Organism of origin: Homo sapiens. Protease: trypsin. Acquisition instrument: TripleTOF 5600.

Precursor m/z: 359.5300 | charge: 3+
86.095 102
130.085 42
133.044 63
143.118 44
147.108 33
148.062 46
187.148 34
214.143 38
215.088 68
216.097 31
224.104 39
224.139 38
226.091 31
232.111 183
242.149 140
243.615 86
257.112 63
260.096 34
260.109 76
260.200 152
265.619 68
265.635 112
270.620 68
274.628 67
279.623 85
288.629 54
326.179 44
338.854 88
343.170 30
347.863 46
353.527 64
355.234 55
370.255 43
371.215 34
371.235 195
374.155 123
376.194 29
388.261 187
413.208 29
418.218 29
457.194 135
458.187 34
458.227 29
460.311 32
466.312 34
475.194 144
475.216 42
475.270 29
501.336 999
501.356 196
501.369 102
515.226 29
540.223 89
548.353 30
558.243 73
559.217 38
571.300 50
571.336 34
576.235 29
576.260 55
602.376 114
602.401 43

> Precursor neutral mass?
Multiplying (m/z − 1.00728) by 3 gives a neutral mass of 1075.568 Da.

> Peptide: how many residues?
A total of 9 residues.

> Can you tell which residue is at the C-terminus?
It is lysine (K).

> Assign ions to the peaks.
260.200  y2 +IK
388.261  y3 +Q
501.336  y4 +L
602.376  y5 +T
260.109  b2 +C[Carbamidomethyl]V
374.155  b3 +N
475.194  b4 +T
576.235  b5 +T
130.085  y1-NH3
371.235  y3-NH3
457.194  b4-H2O
558.243  b5-H2O
559.217  b5-NH3
133.044  a1
232.111  a2
353.527  precursor-H2O 3+
216.097  internal NT
242.149  internal LQ
355.234  internal LQI
86.095  immonium L/I

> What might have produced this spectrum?
1) C[Carbamidomethyl]VNTTLQIK, 98%

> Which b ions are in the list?
b2, b3, b4 and b5.

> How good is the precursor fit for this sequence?
Error -1.3 ppm vs. calculated m/z 359.5305.